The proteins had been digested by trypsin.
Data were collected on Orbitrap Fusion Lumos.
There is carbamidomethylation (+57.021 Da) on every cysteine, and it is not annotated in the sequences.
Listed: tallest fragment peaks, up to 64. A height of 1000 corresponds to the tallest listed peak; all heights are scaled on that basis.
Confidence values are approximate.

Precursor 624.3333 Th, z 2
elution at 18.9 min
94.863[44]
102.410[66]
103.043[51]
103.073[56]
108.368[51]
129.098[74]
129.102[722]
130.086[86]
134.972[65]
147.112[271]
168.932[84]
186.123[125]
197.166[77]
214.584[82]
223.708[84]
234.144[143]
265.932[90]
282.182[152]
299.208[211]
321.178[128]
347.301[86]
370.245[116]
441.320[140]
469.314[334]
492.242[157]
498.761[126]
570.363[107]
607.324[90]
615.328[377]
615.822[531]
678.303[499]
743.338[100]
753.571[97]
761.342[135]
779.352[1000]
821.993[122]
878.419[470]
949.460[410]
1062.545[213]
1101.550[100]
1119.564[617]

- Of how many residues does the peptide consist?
  13 residues in total.

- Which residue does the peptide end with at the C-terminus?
  The residue is lysine (K).

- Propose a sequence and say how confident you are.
  KGLAVTGEGNSSK (confidence 99%)

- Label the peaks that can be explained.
  129.102: y1-H2O
130.086: y1-NH3
147.112: y1
186.123: b2
234.144: y2
282.182: b3-NH3
299.208: b3
321.178: y3
370.245: b4
441.320: a5
469.314: b5
492.242: y5
498.761: b11-H2O^2
570.363: b6
615.328: parent-H2O^2
615.822: parent-NH3^2
678.303: y7
761.342: y8-H2O
779.352: y8
878.419: y9
949.460: y10
1062.545: y11
1101.550: b12
1119.564: y12

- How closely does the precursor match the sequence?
  Expected m/z 624.3331; deviation +0.3 ppm.

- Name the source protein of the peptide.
  Membrane protein (PI172_2121, A0AAD1BJK9), residues 340 to 352; the same sequence is also encoded elsewhere (other genes: 10).

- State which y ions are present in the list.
  y1, y2, y3, y5, y7, y8, y9, y10, y11 and y12.